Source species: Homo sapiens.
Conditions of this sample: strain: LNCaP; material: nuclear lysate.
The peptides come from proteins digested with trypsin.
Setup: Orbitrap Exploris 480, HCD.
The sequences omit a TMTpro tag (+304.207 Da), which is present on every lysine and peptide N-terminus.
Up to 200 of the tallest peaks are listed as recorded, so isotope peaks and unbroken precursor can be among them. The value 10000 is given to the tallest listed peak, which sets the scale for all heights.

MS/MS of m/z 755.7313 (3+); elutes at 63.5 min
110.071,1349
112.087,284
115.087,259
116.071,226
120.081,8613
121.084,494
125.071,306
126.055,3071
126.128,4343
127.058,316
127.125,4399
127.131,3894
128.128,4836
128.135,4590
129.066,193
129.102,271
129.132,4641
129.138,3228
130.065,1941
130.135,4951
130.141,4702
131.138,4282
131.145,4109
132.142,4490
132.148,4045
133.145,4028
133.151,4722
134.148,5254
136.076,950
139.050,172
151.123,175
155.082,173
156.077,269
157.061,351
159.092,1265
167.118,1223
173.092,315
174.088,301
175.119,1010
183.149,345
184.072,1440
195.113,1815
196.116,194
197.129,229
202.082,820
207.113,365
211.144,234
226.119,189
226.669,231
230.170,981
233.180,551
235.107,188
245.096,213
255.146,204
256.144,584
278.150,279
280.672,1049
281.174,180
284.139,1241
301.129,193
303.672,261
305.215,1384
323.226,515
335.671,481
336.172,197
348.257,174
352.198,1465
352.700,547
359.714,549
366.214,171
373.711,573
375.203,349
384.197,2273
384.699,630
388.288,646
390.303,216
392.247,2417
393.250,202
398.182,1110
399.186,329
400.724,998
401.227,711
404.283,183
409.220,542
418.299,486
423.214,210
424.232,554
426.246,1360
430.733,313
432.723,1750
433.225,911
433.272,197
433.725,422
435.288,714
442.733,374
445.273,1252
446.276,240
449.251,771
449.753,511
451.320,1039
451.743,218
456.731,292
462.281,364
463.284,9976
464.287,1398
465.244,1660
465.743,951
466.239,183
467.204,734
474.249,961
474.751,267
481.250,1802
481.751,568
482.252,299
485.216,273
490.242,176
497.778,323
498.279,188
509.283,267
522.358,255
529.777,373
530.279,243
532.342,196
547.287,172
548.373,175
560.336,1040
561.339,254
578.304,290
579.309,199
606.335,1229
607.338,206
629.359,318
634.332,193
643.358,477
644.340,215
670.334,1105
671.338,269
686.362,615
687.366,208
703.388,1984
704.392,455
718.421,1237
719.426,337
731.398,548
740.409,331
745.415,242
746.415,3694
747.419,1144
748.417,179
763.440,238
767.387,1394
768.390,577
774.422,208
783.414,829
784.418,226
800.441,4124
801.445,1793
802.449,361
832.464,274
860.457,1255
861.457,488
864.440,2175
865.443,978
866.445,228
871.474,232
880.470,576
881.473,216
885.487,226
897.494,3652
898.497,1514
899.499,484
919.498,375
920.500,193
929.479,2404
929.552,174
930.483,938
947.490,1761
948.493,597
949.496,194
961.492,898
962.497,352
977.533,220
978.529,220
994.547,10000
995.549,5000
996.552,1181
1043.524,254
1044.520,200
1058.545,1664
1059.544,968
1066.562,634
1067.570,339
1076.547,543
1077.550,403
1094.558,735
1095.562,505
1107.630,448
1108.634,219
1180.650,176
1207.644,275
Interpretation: SAPWNSFLPPPPPM(+15.99)PGPR
Reliability: secure
Competing matches: none
Modifications: oxidation on M14
Error: -0.7 ppm
Share of listed intensity explained: 85%
Bonds covered: 14 of 17
From protein: Survival motor neuron protein (SMN1, Q16637)
Precursor neutral mass: 2264.172 Da
Order not fixed by the main ion series: P13-M14, P15-P17
Ion assignments: 175.119 (y1) | 426.246 (y4) | 670.334 (y6) | 335.671 (y6²⁺) | 767.387 (y7) | 384.197 (y7²⁺) | 864.440 (y8) | 432.723 (y8²⁺) | 961.492 (y9) | 481.250 (y9²⁺) | 1058.545 (y10) | 529.777 (y10²⁺) | 392.247 (b1) | 463.284 (b2) | 560.336 (b3) | 746.415 (b4) | 860.457 (b5) | 947.490 (b6) | 1094.558 (b7) | 1207.644 (b8) | 255.146 (y2-NH3) | 409.220 (y4-NH3) | 509.283 (y5-CH4SO) | 606.335 (y6-CH4SO) | 303.672 (y6-CH4SO²⁺) | 703.388 (y7-CH4SO) | 352.198 (y7-CH4SO²⁺) | 800.441 (y8-CH4SO) | 400.724 (y8-CH4SO²⁺) | 897.494 (y9-CH4SO) | 449.251 (y9-CH4SO²⁺) | 994.547 (y10-CH4SO) | 497.778 (y10-CH4SO²⁺) | 1107.630 (y11-CH4SO) | 445.273 (b2-H2O) | 929.479 (b6-H2O) | 1076.547 (b7-H2O) | 435.288 (a2) | 532.342 (a3) | 718.421 (a4) | 832.464 (a5) | 919.498 (a6) | 1066.562 (a7) | 155.082 (int(PG)) | 167.118 (int(PP-CO)) | 174.088 (int(NS-CO)) | 183.149 (int(LP-CO)) | 184.072 (int(NS-H2O)) | 195.113 (int(PP)) | 202.082 (int(NS)) | 207.113 (int(SF-CO)) | 211.144 (int(LP)) | 235.107 (int(SF)) | 245.096 (int(PM(+15.99))) | 256.144 (int(PW-CO)) | 284.139 (int(PW)) | 301.129 (int(WN)) | 398.182 (int(PWN)) | 485.216 (int(PWNS)) | 112.087 (imm R-NH3) | 120.081 (imm F) | 159.092 (imm W) | 305.215 (intact tag) | 126.128 (reporter ion) | 127.125 (reporter ion) | 127.131 (reporter ion) | 128.128 (reporter ion) | 128.135 (reporter ion) | 129.132 (reporter ion) | 129.138 (reporter ion) | 130.135 (reporter ion) | 130.141 (reporter ion) | 131.138 (reporter ion) | 131.145 (reporter ion) | 132.142 (reporter ion) | 132.148 (reporter ion) | 133.145 (reporter ion) | 133.151 (reporter ion) | 134.148 (reporter ion) | 121.084 (imm F+i) | 196.116 (int(PP)+i) | 336.172 (y6²⁺+i) | 352.700 (y7-CH4SO²⁺+i) | 384.699 (y7²⁺+i) | 393.250 (b1+i) | 399.186 (int(PWN)+i) | 401.227 (y8-CH4SO²⁺+i) | 433.225 (y8²⁺+i) | 433.725 (y8²⁺+2i) | 446.276 (b2-H2O+i) | 449.753 (y9-CH4SO²⁺+i) | 464.287 (b2+i) | 481.751 (y9²⁺+i) | 482.252 (y9²⁺+2i) | 498.279 (y10-CH4SO²⁺+i) | 530.279 (y10²⁺+i) | 561.339 (b3+i) | 607.338 (y6-CH4SO+i) | 671.338 (y6+i) | 704.392 (y7-CH4SO+i) | 719.426 (a4+i) | 747.419 (b4+i) | 748.417 (b4+2i) | 768.390 (y7+i) | 801.445 (y8-CH4SO+i) | 802.449 (y8-CH4SO+2i) | 861.457 (b5+i) | 865.443 (y8+i) | 866.445 (y8+2i) | 898.497 (y9-CH4SO+i) | 899.499 (y9-CH4SO+2i) | 920.500 (a6+i) | 930.483 (b6-H2O+i) | 948.493 (b6+i) | 949.496 (b6+2i) | 962.497 (y9+i) | 995.549 (y10-CH4SO+i) | 996.552 (y10-CH4SO+2i) | 1059.544 (y10+i) | 1067.570 (a7+i) | 1077.550 (b7-H2O+i) | 1095.562 (b7+i) | 1108.634 (y11-CH4SO+i)